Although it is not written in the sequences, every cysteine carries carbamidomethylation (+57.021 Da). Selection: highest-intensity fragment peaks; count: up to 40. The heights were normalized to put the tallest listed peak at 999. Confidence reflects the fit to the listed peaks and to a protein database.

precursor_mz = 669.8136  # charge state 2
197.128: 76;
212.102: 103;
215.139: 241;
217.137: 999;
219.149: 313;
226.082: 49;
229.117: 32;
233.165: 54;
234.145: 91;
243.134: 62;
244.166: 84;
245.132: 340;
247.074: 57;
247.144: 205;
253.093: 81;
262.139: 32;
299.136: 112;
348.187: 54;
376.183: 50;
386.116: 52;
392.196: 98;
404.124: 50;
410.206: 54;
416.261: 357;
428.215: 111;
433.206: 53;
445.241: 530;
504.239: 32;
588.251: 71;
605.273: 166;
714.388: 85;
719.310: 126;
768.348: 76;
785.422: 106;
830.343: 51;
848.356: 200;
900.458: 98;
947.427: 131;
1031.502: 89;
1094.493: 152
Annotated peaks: {"a2": 217.137, "y4": 445.241, "b2": 245.132, "internal FV-CO": 219.149, "internal FV": 247.144, "y7": 848.356, "y5": 605.273, "y9": 1094.493, "y8": 947.427, "y6": 719.310, "internal PNS": 299.136, "y4-NH3": 428.215, "internal PN": 212.102, "b3": 392.196, "y2": 234.145, "y5-NH3": 588.251, "y3": 348.187, "internal ENC-H2O": 386.116, "y7-H2O": 830.343, "internal ENC": 404.124, "internal VE": 229.117}
Plausible peptides: {"MIFVENCPNSK": "99%"}
Modified residues: only the fixed ones
Precursor mass error: +1.4 ppm
Cleavages seen: 8 of 10
Protein: T-complex protein 1 subunit epsilon (LMXM_31_1000, E9B2M5)
Organism: Leishmania mexicana
Precursor neutral mass: 1337.613 Da

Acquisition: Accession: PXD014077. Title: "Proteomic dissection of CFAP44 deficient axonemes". Origin (species): Leishmania mexicana MHOM/GT/2001/U1103. The sample: strain: MHOM/GT/2001/U1103 Cas9 T7; material: flagellar skeletons (axonemes) of promastigotes; genotype: parental (Cas9 T7); extract: detergent- and salt-insoluble flagellar skeleton fraction. Peptides were produced with trypsin as the protease. The mass spectrometer used was Q Exactive, with HCD as the fragmentation method.